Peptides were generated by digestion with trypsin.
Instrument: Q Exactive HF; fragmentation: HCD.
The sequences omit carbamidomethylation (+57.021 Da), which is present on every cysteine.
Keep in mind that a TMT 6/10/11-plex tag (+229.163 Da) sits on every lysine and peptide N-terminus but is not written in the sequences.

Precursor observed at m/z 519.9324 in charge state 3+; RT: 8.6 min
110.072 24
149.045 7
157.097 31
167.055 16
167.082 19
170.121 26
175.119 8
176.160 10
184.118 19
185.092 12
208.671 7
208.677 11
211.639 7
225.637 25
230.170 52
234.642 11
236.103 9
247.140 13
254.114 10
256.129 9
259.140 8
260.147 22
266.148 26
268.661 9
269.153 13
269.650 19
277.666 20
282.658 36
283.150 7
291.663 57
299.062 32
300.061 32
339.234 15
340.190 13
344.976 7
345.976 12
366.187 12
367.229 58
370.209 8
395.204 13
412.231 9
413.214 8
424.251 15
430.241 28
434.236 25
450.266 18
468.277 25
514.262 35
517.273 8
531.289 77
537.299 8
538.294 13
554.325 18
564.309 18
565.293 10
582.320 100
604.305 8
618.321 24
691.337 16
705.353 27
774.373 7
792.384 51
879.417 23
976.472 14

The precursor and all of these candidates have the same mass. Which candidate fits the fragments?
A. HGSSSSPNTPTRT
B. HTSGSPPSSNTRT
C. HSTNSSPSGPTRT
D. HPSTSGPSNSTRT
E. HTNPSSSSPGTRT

Best fit: E
Series b and y, matched ions: 3 for A, 4 for B, 6 for C, 2 for D and 15 for E.

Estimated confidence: firm, 99%
Assignments:
y(4) 434.236
y(5) 531.289
y(5)^2 266.148
y(6) 618.321
y(7) 705.353
y(8) 792.384
y(9) 879.417
y(10) 976.472
b(1) 367.229
b(1)^2 184.118
b(2) 468.277
b(2)^2 234.642
b(3) 582.320
b(3)^2 291.663
b(4)^2 340.190
y(2)-17 259.140
y(8)-18 774.373
b(2)-18 450.266
b(2)-18^2 225.637
b(3)-18 564.309
b(3)-17 565.293
b(3)-18^2 282.658
b(3)-17^2 283.150
a(1) 339.234
a(3) 554.325
int(PS-28) 157.097
int(PS-18) 167.082
int(PS) 185.092
int(PGT) 256.129
int(PGTR) 412.231
H immonium 110.072
cleaved tag 230.170